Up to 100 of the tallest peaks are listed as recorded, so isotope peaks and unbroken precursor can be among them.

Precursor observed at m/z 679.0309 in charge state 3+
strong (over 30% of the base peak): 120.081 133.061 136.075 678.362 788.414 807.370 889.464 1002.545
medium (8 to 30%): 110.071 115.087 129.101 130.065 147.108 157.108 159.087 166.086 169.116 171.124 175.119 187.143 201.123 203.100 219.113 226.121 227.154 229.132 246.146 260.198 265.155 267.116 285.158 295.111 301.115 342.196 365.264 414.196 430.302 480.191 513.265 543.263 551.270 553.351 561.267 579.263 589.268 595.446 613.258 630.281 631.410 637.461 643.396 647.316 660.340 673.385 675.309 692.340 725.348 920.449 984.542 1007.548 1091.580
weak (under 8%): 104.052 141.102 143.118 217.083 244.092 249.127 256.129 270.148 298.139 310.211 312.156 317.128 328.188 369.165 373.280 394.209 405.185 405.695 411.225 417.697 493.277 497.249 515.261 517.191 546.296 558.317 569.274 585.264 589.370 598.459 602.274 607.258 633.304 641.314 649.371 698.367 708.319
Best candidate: YMGQVLDILLTDNEGIIK
Reliability: confident, 99%
Error: +0.1 ppm
Matched intensity: 38%
Bonds covered: 13 of 17
Labelled peaks: 889.464 (y8), 136.075 (Imm-Y), 807.370 (b7), 1002.545 (y9), 788.414 (y7), 920.449 (b8), 673.385 (y6), 129.101 (y1-H2O), 267.116 (a2), 579.263 (b5), 260.198 (y2), 430.302 (y4), 187.143 (y3^2), 301.115 (internal NEG), 480.191 (b4), 675.309 (b6-NH3), 984.542 (y9-H2O), 295.111 (b2), 692.340 (b6), 414.196 (internal NEGI), 558.317 (y10^2), 328.188 (y6-H2O^2), 317.128 (internal MGQ), 104.052 (Imm-M), 373.280 (y3)

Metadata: The protein sample was treated with trypsin for digestion.